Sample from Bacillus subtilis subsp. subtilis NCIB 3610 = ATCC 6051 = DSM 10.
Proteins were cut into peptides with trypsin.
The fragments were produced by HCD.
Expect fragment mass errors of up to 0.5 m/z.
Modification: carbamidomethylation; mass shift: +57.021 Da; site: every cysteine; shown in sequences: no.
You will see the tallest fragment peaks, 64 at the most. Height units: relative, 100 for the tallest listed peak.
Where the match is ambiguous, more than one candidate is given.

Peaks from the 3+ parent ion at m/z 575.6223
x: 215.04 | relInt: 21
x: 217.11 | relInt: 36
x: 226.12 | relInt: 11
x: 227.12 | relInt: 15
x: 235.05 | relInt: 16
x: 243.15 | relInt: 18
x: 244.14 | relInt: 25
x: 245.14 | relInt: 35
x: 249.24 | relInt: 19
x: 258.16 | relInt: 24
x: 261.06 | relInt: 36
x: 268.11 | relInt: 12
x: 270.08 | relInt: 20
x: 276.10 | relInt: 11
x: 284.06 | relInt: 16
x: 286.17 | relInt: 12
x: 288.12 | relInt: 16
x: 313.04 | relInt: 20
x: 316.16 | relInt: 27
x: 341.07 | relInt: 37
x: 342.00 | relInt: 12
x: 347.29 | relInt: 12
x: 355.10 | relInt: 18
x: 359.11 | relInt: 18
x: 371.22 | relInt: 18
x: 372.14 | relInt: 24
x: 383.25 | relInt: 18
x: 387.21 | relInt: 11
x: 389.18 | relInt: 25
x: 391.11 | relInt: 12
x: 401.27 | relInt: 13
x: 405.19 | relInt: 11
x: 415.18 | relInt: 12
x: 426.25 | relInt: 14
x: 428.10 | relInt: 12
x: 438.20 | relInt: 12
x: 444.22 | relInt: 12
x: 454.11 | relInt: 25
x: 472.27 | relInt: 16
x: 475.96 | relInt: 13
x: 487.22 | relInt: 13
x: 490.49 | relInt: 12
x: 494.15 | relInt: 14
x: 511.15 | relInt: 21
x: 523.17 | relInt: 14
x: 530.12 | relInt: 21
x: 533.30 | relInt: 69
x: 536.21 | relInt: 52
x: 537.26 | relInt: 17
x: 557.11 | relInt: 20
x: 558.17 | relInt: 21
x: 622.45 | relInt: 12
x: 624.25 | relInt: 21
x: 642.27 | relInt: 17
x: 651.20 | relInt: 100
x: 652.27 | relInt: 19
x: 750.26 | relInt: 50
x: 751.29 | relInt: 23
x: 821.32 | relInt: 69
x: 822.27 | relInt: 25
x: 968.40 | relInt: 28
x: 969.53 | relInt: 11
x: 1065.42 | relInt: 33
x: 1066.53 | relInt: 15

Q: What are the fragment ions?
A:
b3: 258.16
y2: 261.06
b4-H2O: 341.07
b4: 359.11
y3-NH3: 372.14
y3: 389.18
b5-H2O: 454.11
b5: 472.27
y9²⁺: 533.30
y4: 536.21
y4 iso1: 537.26
b7-H2O: 642.27
y5: 651.20
y5 iso1: 652.27
y6: 750.26
y6 iso1: 751.29
y7: 821.32
y7 iso1: 822.27
y8: 968.40
y8 iso1: 969.53
y9: 1065.42
y9 iso1: 1066.53

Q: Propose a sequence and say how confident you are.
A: ADATISTPFAVDFQNK, probability 0.99

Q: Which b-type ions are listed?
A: b3, b4 and b5.

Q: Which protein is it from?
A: L-cystine-binding protein TcyK (tcyK, O34852), residues 192 to 207.

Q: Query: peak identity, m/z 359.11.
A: The peak at m/z 359.11 comes from b4, that is, the first 4 residues (ADAT), charge 1+.